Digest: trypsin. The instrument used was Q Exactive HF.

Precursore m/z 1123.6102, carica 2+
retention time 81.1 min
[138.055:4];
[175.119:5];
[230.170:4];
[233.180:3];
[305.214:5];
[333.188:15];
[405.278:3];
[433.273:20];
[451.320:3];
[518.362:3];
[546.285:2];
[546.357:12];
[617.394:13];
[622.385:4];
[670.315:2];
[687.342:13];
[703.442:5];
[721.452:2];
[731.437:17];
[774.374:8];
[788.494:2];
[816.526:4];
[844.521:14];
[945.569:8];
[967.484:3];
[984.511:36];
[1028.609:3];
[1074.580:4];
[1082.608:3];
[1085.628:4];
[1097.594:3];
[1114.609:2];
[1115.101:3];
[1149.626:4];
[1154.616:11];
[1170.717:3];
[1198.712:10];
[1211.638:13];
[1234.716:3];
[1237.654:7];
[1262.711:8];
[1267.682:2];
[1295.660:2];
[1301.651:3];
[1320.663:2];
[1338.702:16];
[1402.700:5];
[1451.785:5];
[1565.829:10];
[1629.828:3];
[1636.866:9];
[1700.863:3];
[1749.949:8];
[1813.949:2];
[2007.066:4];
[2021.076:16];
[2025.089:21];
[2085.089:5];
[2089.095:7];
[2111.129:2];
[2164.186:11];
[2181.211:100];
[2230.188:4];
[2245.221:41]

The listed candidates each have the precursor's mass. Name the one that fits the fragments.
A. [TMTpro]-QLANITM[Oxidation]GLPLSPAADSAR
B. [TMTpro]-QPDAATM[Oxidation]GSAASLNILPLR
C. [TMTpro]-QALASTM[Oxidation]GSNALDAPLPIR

Answer A: [TMTpro]-QLANITM[Oxidation]GLPLSPAADSAR. b and y ions matched to peaks: 20 for A, 3 for B and 5 for C.

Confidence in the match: 99%
Matched peaks:
y1	175.12
y3	333.19
y7	687.34
y8	774.37
y10	984.51
y11	1097.59
y12	1154.62
y13	1301.65
y14	1402.70
y16	1629.83
y17	1700.86
y18	1813.95
b1	433.27
b2	546.36
b3	617.39
b4	731.44
b5	844.52
b6	945.57
b8	1149.63
b9	1262.71
y7-NH3	670.32
y10-NH3	967.48
y13-CH4SO	1237.65
y14-CH4SO	1338.70
y15-CH4SO	1451.79
y16-CH4SO	1565.83
y17-CH4SO	1636.87
y18-CH4SO	1749.95
b7-CH4SO	1028.61
b8-CH4SO	1085.63
b9-CH4SO	1198.71
a1	405.28
a2	518.36
a4	703.44
a5	816.53
a9	1234.72
prec-H2O++	1114.61
prec-NH3++	1115.10
cleaved tag	305.21